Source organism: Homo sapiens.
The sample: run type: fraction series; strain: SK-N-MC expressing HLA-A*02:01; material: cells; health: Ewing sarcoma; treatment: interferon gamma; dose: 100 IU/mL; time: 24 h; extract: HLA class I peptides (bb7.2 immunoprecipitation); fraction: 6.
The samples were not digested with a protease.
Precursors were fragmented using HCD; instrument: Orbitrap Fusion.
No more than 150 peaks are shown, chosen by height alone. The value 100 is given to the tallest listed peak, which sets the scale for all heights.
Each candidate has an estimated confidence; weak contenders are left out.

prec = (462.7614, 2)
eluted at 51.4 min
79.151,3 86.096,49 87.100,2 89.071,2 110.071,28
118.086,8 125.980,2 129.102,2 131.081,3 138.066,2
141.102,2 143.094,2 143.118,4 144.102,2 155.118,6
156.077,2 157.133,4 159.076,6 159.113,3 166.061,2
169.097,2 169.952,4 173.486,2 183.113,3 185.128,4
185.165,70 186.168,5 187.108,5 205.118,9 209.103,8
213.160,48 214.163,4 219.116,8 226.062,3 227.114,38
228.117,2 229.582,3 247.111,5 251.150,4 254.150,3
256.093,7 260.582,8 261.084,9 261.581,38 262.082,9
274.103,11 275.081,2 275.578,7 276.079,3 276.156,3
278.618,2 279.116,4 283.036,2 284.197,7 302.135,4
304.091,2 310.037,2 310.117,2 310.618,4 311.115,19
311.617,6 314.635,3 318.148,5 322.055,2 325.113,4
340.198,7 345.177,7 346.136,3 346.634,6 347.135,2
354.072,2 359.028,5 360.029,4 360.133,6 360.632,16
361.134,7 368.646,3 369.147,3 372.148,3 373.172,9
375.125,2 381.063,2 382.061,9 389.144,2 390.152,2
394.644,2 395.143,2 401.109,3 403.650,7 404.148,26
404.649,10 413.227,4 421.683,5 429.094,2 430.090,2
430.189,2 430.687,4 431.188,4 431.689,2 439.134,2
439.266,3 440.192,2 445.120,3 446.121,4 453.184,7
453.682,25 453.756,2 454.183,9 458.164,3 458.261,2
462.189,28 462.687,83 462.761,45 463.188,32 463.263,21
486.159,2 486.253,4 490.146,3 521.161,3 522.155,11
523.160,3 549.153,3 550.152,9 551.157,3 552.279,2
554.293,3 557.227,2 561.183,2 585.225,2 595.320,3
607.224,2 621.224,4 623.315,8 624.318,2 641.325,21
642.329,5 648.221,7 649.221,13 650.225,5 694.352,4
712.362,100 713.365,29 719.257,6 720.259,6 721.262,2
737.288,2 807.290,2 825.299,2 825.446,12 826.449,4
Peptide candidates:
- VLASDVIHA: 99%
Mods: none | Theoretical neutral mass: 923.5076 Da | Intensity explained: 47% | Cleavages seen: 7 of 8 | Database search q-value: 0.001 | Precursor neutral mass: 923.508 Da
Labelled peaks: 227.114 is y2+, 340.198 is y3+, 439.266 is y4+, 554.293 is y5+, 641.325 is y6+, 712.362 is y7+, 825.446 is y8+, 413.227 is y8++, 213.160 is b2+, 284.197 is b3+, 486.253 is b5+, 209.103 is y2-H2O+, 623.315 is y6-H2O+, 694.352 is y7-H2O+, 185.165 is a2+, 458.261 is a5+, 453.756 is precursor-H2O++, 462.761 is precursor++, 131.081 is int AS-CO, 157.133 is int LA-CO, 159.076 is int AS, 185.128 is int LA, 251.150 is int IH, 256.093 is int ASD-H2O, 274.103 is int ASD, 302.135 is int SDV, 373.172 is int ASDV, 86.096 is L/I immonium, 110.071 is H immonium, 87.100 is L/I immonium isotope, 186.168 is a2+ isotope, 214.163 is b2+ isotope, 228.117 is y2+ isotope, 463.263 is precursor++ isotope, 624.318 is y6-H2O+ isotope, 642.329 is y6+ isotope, 713.365 is y7+ isotope, 826.449 is y8+ isotope